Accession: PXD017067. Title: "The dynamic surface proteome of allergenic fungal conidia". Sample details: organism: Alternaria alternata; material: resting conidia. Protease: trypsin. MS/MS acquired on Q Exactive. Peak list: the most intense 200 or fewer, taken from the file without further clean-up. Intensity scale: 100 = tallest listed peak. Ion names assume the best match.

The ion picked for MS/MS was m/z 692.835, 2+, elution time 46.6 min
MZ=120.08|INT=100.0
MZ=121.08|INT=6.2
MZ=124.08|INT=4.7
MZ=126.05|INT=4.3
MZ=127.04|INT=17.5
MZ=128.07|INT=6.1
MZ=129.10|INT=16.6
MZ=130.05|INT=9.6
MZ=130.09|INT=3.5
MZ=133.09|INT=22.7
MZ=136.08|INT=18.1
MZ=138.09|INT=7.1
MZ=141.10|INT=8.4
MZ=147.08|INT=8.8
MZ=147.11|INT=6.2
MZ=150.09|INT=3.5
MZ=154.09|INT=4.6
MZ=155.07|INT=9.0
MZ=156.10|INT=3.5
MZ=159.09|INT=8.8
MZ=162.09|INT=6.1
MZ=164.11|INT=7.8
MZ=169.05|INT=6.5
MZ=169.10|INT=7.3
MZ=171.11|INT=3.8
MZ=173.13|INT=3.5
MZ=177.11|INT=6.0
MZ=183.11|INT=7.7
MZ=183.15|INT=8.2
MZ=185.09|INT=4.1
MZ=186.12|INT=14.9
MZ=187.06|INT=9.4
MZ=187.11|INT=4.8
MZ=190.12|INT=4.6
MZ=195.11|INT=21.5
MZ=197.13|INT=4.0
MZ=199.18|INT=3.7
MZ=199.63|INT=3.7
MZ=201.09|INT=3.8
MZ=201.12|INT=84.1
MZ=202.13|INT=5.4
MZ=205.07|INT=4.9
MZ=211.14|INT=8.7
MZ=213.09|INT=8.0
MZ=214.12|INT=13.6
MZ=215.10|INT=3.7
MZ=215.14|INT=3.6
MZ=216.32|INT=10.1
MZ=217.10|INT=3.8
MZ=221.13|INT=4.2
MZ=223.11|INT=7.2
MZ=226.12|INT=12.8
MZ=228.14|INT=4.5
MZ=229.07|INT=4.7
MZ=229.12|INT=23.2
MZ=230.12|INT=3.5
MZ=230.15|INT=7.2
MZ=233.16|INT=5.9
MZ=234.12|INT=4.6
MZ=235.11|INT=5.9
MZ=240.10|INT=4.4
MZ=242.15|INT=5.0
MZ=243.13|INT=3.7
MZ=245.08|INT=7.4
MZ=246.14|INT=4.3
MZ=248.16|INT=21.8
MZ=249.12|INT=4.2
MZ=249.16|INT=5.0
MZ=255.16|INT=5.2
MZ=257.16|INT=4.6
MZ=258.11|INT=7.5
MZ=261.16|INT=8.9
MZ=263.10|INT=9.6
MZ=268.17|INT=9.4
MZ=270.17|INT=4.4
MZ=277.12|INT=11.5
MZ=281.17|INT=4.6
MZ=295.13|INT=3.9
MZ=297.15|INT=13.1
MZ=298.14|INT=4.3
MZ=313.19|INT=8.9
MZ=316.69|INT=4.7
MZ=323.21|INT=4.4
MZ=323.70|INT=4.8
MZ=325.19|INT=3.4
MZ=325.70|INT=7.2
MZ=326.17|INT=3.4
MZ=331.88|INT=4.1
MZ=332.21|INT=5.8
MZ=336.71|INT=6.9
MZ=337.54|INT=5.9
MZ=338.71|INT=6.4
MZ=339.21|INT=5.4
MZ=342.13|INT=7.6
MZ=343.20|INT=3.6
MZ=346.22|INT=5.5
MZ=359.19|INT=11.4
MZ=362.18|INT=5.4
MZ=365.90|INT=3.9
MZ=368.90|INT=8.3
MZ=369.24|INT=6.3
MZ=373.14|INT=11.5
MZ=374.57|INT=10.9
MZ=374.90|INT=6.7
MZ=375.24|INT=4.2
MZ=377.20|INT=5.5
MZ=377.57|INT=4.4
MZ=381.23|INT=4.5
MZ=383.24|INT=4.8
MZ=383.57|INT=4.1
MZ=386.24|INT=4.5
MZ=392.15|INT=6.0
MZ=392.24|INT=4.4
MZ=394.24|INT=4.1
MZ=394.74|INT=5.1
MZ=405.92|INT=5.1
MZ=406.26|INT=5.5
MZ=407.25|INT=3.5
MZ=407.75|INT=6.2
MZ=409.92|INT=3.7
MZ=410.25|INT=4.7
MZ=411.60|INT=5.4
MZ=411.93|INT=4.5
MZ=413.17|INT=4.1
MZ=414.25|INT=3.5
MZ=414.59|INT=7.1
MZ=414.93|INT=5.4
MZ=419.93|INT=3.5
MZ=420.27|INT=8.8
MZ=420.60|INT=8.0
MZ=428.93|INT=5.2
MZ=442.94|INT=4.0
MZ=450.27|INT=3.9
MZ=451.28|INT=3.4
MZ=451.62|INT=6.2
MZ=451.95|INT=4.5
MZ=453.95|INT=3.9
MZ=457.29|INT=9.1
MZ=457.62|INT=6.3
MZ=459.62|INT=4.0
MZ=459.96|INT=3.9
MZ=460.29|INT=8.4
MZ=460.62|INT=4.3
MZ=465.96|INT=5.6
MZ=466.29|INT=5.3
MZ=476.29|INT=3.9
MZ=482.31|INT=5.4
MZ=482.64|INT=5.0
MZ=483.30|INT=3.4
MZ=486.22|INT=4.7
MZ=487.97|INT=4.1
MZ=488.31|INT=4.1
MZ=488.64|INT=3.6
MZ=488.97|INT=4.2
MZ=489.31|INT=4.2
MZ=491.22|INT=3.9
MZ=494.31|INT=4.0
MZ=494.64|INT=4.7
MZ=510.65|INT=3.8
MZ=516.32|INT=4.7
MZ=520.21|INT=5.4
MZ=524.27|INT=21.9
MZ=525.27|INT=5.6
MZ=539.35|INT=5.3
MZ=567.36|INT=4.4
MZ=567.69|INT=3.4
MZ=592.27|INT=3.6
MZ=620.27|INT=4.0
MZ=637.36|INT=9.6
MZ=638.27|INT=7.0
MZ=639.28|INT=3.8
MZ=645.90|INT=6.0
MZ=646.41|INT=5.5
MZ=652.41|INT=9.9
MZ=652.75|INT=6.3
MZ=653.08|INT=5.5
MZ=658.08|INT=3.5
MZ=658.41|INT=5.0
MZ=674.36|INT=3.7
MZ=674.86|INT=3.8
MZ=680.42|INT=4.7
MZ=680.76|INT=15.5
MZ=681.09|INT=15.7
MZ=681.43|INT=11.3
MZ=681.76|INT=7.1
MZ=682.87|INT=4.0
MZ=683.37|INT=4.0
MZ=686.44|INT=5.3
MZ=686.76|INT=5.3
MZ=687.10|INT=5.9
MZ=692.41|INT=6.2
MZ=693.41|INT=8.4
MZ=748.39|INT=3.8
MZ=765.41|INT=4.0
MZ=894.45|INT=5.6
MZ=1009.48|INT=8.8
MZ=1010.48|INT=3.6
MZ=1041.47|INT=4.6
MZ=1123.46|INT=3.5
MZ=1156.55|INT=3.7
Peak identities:
147.11 → y_1+ +K
248.16 → y_2+ +T
377.20 → y_3+ +E
524.27 → y_4+ +F
637.36 → y_5+ +I
765.41 → y_6+ +Q
894.45 → y_7+ +E
1009.48 → y_8+ +D
1156.55 → y_9+ +F
229.12 → b_2+ +DL
129.10 → y_1-H2O+
130.09 → y_1-NH3+
230.15 → y_2-H2O+
359.19 → y_3-H2O+
748.39 → y_6-NH3+
201.12 → a_2+
373.14 → internal DEQ
392.15 → internal FDE
486.22 → internal DEQI
520.21 → internal FDEQ
120.08 → imm F
121.08 → imm F isotope
202.13 → a_2+ isotope
230.12 → b_2+ isotope
1010.48 → y_8+ isotope
First choice: DLFDEQIFETK
How sure: 0.98
Alternatives: -
PTMs: none
Intensity explained: 26%